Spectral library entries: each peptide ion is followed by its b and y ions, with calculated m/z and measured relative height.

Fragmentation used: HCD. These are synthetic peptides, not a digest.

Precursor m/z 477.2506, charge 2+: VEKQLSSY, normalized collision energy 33
182.081 100 y1
229.118 25 b2
269.113 54 y2
356.145 6 y3
357.213 4 b3
469.229 2 y4
485.272 17 b4
597.288 5 y5
598.356 7 b5
685.388 6 b6
725.383 39 y6
772.420 3 b7
854.425 18 y7

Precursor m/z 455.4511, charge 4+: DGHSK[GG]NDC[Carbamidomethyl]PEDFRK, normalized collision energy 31
147.113 5 y1
173.056 3 b2
225.645 59 y3²⁺
264.473 2 y6³⁺
283.158 9 y4²⁺
303.214 5 y2
310.115 17 b3
317.817 1 y7³⁺
320.146 7 b5²⁺
347.680 2 y5²⁺
377.167 4 b6²⁺
394.173 3 y9³⁺
396.206 100 y6²⁺
397.147 10 b4
434.681 9 b7²⁺
450.282 31 y3
476.221 49 y7²⁺
514.696 6 b8²⁺
533.735 22 y8²⁺
549.583 7 y12³⁺
565.309 40 y4
568.590 4 y13³⁺
590.756 22 y9²⁺
639.284 5 b5
694.352 17 y5
753.327 2 b6
791.405 50 y6
868.354 2 b7
951.435 3 y7
1028.385 2 b8

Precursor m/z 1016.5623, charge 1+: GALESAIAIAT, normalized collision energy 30
191.103 2 y2
242.150 23 b3
304.187 3 y3
371.193 32 b4
458.225 14 b5
529.262 91 b6
642.346 54 b7
713.383 100 b8
826.467 16 b9
897.504 2 b10